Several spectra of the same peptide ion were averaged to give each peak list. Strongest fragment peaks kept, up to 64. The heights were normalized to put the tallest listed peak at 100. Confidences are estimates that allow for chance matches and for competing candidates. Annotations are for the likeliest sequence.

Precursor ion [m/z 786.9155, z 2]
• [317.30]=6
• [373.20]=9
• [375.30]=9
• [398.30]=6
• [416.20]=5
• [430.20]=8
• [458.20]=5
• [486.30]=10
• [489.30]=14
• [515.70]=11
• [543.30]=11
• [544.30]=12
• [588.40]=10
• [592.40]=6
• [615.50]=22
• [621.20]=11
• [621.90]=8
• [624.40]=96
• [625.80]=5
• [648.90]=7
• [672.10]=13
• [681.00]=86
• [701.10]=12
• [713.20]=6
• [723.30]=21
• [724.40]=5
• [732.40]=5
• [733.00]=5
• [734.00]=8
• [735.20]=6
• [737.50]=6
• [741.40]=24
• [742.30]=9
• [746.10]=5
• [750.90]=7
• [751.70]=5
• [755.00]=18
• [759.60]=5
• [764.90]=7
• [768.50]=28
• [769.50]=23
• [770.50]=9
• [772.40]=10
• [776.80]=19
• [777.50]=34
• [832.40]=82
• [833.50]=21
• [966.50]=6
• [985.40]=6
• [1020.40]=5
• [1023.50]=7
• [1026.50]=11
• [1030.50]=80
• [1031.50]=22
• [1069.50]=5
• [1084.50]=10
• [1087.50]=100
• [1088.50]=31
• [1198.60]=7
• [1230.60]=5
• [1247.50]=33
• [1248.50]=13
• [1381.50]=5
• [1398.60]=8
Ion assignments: y3 375.30; a4 458.20; b4 486.30; y4 489.30; y9^2+ 515.70; b5 543.30; y10^2+ 544.30; y5 588.40; y11-18^2+ 615.50; y11^2+ 624.40; y12^2+ 681.00; b7-18 723.30; b7-18 isotope 724.40; y13^2+ 737.50; b7 741.40; b7 isotope 742.30; precursor-18^2+ 777.50; y7 832.40; y7 isotope 833.50; b9 985.40; y9 1030.50; y9 isotope 1031.50; y10-18 1069.50; b10 1084.50; y10 1087.50; y10 isotope 1088.50; b11 1198.60; y11-17 1230.60; y11 1247.50; y11 isotope 1248.50; b13 1398.60
Best candidate: VLIC[Carbamidomethyl]GPTPM[Oxidation]VNSLR
Confidence: 99%
Next best: none
Mods: carbamidomethylation on C4 and oxidation on M9; Share of listed intensity explained: 73%; Species: Schizosaccharomyces pombe; Residues whose order the peaks leave open: P6-T7, P8-M9, S12-L13

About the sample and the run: Species: Schizosaccharomyces pombe. For these spectra the fragmentation method was CID. MS2 resolution: low (0.5 m/z tolerance).